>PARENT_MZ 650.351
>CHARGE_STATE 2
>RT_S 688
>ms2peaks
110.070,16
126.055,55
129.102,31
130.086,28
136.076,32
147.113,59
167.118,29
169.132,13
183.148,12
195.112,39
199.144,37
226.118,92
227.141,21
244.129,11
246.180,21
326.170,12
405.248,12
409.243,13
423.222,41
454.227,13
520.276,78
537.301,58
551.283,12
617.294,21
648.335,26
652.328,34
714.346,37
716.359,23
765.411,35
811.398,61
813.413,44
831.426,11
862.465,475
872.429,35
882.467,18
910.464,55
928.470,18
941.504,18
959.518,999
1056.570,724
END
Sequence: GSVPPPLDQYVK (prob. 99%)
Modifications: none
Formula: C60H94N14O18
Theoretical neutral mass: 1298.6871 Da
Bond coverage: 9 of 11
Residues the ladder does not order: G1-V3
Identified fragments:
y1-H2O	129.102
y1-NH3	130.086
Y immonium	136.076
y1	147.113
int PP-CO	167.118
int PP	195.112
b3-H2O	226.118
b3	244.129
y2	246.180
int PLD	326.170
int PPPL	405.248
y3	409.243
y7-NH3++	423.222
int PLDQ	454.227
y4-NH3	520.276
y4	537.301
int PPLDQ	551.283
int PLDQY	617.294
int PPPLDQ	648.335
y5	652.328
int PPLDQY	714.346
int PLDQYV	716.359
y6	765.411
y7	862.465
y8-H2O	941.504
y8	959.518
y9	1056.570

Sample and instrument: The study provides deep-scale proteomes of cell lines used in SARS-CoV-2 research (Calu-3, Caco-2, ACE2-transfected A549 and Vero E6) and follows proteome changes in Vero E6 cells on viral infection. It also builds spectral libraries for DIA and PRM assays of SARS-CoV-2 proteins. The peptides result from digestion with trypsin. The experiment used Orbitrap Fusion Lumos as its mass spectrometer.